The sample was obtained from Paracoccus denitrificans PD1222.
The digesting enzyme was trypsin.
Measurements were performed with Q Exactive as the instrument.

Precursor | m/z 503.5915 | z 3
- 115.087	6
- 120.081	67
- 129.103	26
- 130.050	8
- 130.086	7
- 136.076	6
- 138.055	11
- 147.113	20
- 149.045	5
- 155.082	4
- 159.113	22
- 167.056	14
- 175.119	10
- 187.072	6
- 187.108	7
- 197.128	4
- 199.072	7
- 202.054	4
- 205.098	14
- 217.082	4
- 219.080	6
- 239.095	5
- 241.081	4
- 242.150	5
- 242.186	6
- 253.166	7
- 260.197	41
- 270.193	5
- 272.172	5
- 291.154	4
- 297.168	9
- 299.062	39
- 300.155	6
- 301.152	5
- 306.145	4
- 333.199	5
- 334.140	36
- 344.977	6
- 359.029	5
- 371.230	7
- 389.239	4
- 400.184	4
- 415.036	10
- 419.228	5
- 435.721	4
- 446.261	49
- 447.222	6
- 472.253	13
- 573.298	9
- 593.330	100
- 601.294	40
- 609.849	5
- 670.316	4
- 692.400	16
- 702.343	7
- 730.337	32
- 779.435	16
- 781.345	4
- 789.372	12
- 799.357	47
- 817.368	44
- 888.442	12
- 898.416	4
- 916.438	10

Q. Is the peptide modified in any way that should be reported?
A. Nope.

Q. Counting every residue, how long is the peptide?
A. 13 residues.

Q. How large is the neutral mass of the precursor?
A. By the relation M = (m/z − 1.00728) × 3, M is 1507.753 Da.

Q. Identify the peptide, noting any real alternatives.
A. IRDSEESVFGELK (prob. 99%)

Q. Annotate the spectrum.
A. y5 = 593.330 | immonium F = 120.081 | y4 = 446.261 | b7-18 = 799.357 | b7 = 817.368 | y2 = 260.197 | b5 = 601.294 | int. FGE = 334.140 | b6 = 730.337 | y1-18 = 129.103 | int. SV-28 = 159.113 | y1 = 147.113 | y6 = 692.400 | y7 = 779.435 | int. FG = 205.098 | b4 = 472.253 | a7 = 789.372 | a8 = 888.442 | b8 = 916.438 | a5 = 573.298 | y5^2 = 297.168 | y1-17 = 130.086 | b2-17 = 253.166 | a6 = 702.343 | int. SV = 187.108 | int. SE-18 = 199.072 | y3-18 = 371.230 | int. GE = 187.072 | int. GEL = 300.155 | int. FGEL = 447.222 | y2-18 = 242.186 | b2 = 270.193 | b5^2 = 301.152 | b7-18^2 = 400.184 | y3 = 389.239 | int. SE = 217.082

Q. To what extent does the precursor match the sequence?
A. Calculation gives m/z 503.5912, hence an error of +0.6 ppm.

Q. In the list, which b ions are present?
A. b2, b4, b5, b6, b7 and b8.